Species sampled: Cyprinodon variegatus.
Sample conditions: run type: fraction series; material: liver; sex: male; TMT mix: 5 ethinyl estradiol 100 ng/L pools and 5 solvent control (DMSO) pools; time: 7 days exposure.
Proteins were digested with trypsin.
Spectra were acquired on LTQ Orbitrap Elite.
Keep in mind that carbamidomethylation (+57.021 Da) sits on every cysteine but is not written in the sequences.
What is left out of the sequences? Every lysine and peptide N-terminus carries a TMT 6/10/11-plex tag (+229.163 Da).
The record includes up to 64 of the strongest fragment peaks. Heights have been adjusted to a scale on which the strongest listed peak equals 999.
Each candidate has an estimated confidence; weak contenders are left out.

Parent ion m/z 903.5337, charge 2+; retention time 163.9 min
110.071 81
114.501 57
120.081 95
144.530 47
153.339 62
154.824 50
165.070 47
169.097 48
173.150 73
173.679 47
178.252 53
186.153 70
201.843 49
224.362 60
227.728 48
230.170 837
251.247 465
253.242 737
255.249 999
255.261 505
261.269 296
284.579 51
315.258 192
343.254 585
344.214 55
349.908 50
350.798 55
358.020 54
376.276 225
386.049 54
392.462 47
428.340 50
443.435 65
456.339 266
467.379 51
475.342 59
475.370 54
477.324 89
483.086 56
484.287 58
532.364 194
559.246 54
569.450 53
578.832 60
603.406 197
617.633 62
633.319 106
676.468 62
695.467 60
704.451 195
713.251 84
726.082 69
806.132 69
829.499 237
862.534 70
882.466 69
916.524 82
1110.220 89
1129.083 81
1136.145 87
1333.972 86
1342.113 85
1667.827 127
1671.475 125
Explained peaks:
- 376.276: y1
- 475.342: y2
- 532.364: y3
- 829.499: y6
- 916.524: y7
- 343.254: b1
- 456.339: b2
- 603.406: b3
- 704.451: b4
- 315.258: a1
- 428.340: a2
- 120.081: immonium F
- 230.170: cleaved tag
Match: LLFTWSPAEGVK, probability 0.99
Mods: only the fixed ones; Molecular formula: C81[13C]8H138N16[15N]2O21; Calculated monoisotopic mass: 1805.0493 Da; Bonds covered: 9 of 11; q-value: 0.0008; Source protein: Latexin (A0A3Q2DPP1); Location: 259-270; Protein's organism: Cyprinodon variegatus; Measured neutral mass: 1805.053 Da